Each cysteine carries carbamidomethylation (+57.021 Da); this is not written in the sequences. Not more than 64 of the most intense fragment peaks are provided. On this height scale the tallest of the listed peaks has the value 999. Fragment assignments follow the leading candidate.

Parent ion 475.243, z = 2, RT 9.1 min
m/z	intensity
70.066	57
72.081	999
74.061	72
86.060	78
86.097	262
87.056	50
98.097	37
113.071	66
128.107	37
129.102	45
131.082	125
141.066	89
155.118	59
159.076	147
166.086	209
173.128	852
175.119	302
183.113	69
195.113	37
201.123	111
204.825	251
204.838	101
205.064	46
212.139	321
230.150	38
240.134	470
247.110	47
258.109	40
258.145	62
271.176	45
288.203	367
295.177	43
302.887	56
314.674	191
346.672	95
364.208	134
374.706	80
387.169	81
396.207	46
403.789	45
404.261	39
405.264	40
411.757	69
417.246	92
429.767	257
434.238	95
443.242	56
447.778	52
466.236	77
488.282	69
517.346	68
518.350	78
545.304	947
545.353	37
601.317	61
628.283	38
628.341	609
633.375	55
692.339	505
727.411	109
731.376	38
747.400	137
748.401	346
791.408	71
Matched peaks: [(72.081, "immonium V"), (74.061, "immonium T"), (86.097, "immonium L/I"), (131.082, "a_2"), (141.066, "b_2-H2O"), (159.076, "b_2"), (173.128, "internal-TV-CO"), (175.119, "y_1"), (183.113, "internal-TV-H2O"), (201.123, "internal-TV"), (205.064, "internal-M(+15.99)G"), (230.150, "a_3"), (240.134, "b_3-H2O"), (247.110, "internal-VM(+15.99)"), (258.109, "internal-GAE"), (258.145, "b_3"), (271.176, "y_2-NH3"), (288.203, "y_2"), (314.674, "y_6-CH4SO(2+)"), (346.672, "y_6(2+)"), (364.208, "y_7-CH4SO(2+)"), (387.169, "b_4-H2O"), (396.207, "y_7(2+)"), (417.246, "y_3"), (443.242, "parent-CH4SO(2+)"), (466.236, "parent-H2O(2+)"), (488.282, "y_4"), (545.304, "y_5"), (628.341, "y_6-CH4SO"), (692.339, "y_6"), (727.411, "y_7-CH4SO"), (791.408, "y_7")]
Call: GTVM(+15.99)GAEIR - 70%; alternatively GTVM(+15.99)GAELR - 25%
Leucine and isoleucine cannot be told apart here.

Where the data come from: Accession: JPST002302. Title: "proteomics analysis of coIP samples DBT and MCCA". The sample comes from Mus musculus. Sample details: treatment: IgG control pull-down. Enzyme: trypsin. Which instrument and fragmentation? Q Exactive and HCD.